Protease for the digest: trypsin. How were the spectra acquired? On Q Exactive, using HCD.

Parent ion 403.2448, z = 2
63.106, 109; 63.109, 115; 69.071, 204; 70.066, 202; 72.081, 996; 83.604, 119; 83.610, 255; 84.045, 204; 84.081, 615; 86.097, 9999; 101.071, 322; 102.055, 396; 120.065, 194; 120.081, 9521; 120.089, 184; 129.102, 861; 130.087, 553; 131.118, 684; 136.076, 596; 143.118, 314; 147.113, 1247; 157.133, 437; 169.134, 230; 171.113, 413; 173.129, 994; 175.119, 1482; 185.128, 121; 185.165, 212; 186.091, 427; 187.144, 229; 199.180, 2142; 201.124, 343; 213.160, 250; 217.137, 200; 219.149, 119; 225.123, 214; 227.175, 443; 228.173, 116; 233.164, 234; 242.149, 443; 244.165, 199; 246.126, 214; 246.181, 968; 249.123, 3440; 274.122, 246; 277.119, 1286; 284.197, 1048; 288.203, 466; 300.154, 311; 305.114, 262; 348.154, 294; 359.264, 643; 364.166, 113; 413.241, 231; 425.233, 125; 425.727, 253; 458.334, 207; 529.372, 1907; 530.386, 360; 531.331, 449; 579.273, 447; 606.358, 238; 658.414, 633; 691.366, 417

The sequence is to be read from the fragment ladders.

For the precursor at m/z 403.2448 in charge state 2+, the neutral mass is 804.475 Da.

Reading from the C-terminal end, the y series starts at water plus a proton (19.018):
y1 147.113: +128.095 = K
y2 246.181: +99.068 = V
y3 359.264: +113.083 = L/I
y4 458.334: +99.070 = V
y5 529.372: +71.038 = A
y6 658.414: +129.042 = E
Spacing between the final y ion and MH+: 147.07 = F

With a proton (1.007) as the starting point, the b ladder from the N-terminus reads:
b2 277.119: +276.112 = a mass that would fit E + F
b3 348.154: +71.035 = A

The peptide matched here is FEAVLVK; its mass is calculated as 804.475 Da. The masses do not tell L from I, so that choice is not read from the ladders.

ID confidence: 99%
Ion assignments: 72.081 immonium V, 84.045 immonium E-H2O, 84.081 immonium K-NH3, 86.097 immonium L/I, 102.055 immonium E, 120.081 immonium F, 129.102 y1-H2O, 130.087 y1-NH3, 143.118 internal AV-CO, 147.113 y1, 171.113 internal AV, 185.165 internal VL-CO, 213.160 internal VL, 228.173 y2-H2O, 246.181 y2, 249.123 a2, 277.119 b2, 284.197 internal AVL, 300.154 internal EAV, 348.154 b3, 359.264 y3, 413.241 internal EAVL, 458.334 y4, 529.372 y5, 658.414 y6